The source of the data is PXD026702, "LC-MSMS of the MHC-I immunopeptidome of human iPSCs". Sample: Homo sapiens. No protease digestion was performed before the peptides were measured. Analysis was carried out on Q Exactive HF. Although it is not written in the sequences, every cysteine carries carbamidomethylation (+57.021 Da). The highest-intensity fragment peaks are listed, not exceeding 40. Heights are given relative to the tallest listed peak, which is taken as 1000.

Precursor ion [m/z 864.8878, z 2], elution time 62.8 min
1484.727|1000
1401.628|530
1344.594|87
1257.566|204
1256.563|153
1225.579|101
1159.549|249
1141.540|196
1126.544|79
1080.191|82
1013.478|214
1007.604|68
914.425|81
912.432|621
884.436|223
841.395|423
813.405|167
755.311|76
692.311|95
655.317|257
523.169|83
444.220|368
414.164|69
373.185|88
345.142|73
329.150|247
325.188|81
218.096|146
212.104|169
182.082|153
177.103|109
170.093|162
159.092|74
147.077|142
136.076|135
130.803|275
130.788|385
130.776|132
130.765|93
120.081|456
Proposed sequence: RSEAPNWATQDSGFY
Certainty: 99%
Formula: C76H105N21O26
Calculated monoisotopic mass: 1727.7540 Da
Precursor mass error: +4.1 ppm
Explained intensity: 51%
Backbone bonds with an ion: 10 of 14
Taxon: Homo sapiens
Order taken from the database: R1-E3, P5-N6, S12-G13
Matched peaks: b8 at 912.432 | immonium F at 120.081 | b7 at 841.395 | b4 at 444.220 | b6 at 655.317 | y2 at 329.150 | a8 at 884.436 | b9 at 1013.478 | b11 isotope at 1257.566 | b10 at 1141.540 | int. PN at 212.104 | a7 at 813.405 | b11 at 1256.563 | y1 at 182.082 | immonium Y at 136.076 | b3 at 373.185 | immonium W at 159.092 | int. TQD at 345.142